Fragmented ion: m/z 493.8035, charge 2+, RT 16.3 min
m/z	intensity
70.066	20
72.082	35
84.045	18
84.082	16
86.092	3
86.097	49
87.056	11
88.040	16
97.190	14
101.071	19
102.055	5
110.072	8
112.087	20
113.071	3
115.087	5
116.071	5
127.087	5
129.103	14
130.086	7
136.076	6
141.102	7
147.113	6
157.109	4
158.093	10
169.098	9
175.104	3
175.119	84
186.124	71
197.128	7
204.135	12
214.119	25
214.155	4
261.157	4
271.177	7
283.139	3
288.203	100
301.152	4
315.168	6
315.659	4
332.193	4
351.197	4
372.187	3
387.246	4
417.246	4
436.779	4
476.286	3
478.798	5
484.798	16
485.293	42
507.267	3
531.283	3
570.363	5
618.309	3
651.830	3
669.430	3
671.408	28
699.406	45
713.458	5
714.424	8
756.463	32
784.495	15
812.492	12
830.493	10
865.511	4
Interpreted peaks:
- 175.119: y1
- 288.203: y2
- 417.246: y3
- 387.246: y6++
- 436.779: y7++
- 214.119: b2
- 301.152: b3
- 570.363: b5
- 699.406: b6
- 812.492: b7
- 157.109: y1-H2O
- 158.093: y1-NH3
- 271.177: y2-NH3
- 669.430: y5-NH3
- 756.463: y6-NH3
- 283.139: b3-H2O
- 87.056: a1
- 186.124: a2
- 671.408: a6
- 784.495: a7
- 484.798: prec-H2O++
- 485.293: prec-NH3++
- 72.082: immonium V
- 84.045: immonium E-H2O
- 86.097: immonium L/I
- 102.055: immonium E
- 112.087: immonium R-NH3
Ranking:
1) NVSVK(me3)ELR - 0.85
2) anything else - 0.15
Chemical formula: C43H79N13O13 | Intensity explained: 72% | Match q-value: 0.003 | Measured neutral mass: 985.592 Da | Order not shown by the fragments: V4-K5

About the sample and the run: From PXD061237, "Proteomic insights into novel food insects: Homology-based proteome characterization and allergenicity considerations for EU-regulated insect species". Sample details: material: dried whole insect powder. The proteins underwent trypsin digestion. The measurements were made on Q Exactive HF.